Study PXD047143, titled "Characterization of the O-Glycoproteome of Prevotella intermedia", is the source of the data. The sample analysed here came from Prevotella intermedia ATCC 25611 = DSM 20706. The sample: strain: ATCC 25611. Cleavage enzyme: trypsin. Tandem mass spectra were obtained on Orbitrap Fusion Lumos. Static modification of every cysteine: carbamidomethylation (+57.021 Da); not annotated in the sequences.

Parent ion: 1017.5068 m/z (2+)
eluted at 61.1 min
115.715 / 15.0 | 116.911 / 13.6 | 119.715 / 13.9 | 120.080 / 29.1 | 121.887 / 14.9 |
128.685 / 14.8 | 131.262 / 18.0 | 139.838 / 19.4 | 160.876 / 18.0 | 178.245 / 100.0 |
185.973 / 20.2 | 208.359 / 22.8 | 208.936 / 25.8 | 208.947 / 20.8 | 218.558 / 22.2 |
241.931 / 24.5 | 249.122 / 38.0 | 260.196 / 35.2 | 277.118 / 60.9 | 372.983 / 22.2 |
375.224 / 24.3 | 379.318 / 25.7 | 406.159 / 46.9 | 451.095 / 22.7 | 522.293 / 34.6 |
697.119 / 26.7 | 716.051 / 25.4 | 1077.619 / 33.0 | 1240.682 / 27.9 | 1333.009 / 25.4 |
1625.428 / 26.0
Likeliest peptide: FEELM[Oxidation]QYTDLLLFDIK [90%]
Calculated mass: 2033.0067 Da; Error: -3.8 ppm; Matched intensity: 38%; Bonds covered: 7 of 15; Residues the ladder does not order: F1-E2, L4-Q6, T8-L12, I15-K16
Matched peaks:
115.715 / 15.0 (n/a) | 116.911 / 13.6 (n/a) | 119.715 / 13.9 (n/a) | 120.080 / 29.1 (F immonium) | 121.887 / 14.9 (n/a) |
128.685 / 14.8 (n/a) | 131.262 / 18.0 (n/a) | 139.838 / 19.4 (n/a) | 160.876 / 18.0 (n/a) | 178.245 / 100.0 (n/a) |
185.973 / 20.2 (n/a) | 208.359 / 22.8 (n/a) | 208.936 / 25.8 (n/a) | 208.947 / 20.8 (n/a) | 218.558 / 22.2 (n/a) |
241.931 / 24.5 (n/a) | 249.122 / 38.0 (a2) | 260.196 / 35.2 (y2) | 277.118 / 60.9 (b2) | 372.983 / 22.2 (n/a) |
375.224 / 24.3 (y3) | 379.318 / 25.7 (n/a) | 406.159 / 46.9 (b3) | 451.095 / 22.7 (n/a) | 522.293 / 34.6 (y4) |
697.119 / 26.7 (n/a) | 716.051 / 25.4 (n/a) | 1077.619 / 33.0 (y9) | 1240.682 / 27.9 (y10) | 1333.009 / 25.4 (n/a) |
1625.428 / 26.0 (n/a)